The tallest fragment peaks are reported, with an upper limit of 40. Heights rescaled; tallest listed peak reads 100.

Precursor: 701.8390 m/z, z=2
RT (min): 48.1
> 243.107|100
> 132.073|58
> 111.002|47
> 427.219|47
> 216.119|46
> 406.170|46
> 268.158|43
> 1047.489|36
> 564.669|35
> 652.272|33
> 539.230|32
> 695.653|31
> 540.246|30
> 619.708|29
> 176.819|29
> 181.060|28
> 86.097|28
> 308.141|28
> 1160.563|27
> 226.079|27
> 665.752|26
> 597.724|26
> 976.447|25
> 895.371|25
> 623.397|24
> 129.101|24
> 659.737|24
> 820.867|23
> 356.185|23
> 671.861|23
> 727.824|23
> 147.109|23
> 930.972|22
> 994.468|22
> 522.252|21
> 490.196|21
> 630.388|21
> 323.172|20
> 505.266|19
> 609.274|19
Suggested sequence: NQLAEVDELEDK
Confidence: 0.90
Modified residues: none
Formula: C58H95N15O25
Calculated monoisotopic mass: 1401.6624 Da
Precursor mass error: +0.8 ppm
Backbone bonds with an ion: 3 of 11
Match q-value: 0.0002
Measured neutral mass: 1401.663 Da
Order taken from the database: N1-Q2, E5-K12
Fragment assignments:
m/z 86.097: imm L/I
m/z 129.101: y1-H2O+
m/z 226.079: b2-NH3+
m/z 243.107: b2+
m/z 976.447: y8+
m/z 994.468: b9-H2O+
m/z 1047.489: y9+
m/z 1160.563: y10+

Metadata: The origin of the sample is Morus alba. Sample conditions: material: suspension culture cells; extract: total protein, phenol extraction, tryptic digest. Protease used: trypsin. Acquisition details: instrument 6550 iFunnel Q-TOF LC/MS, fragmentation CID.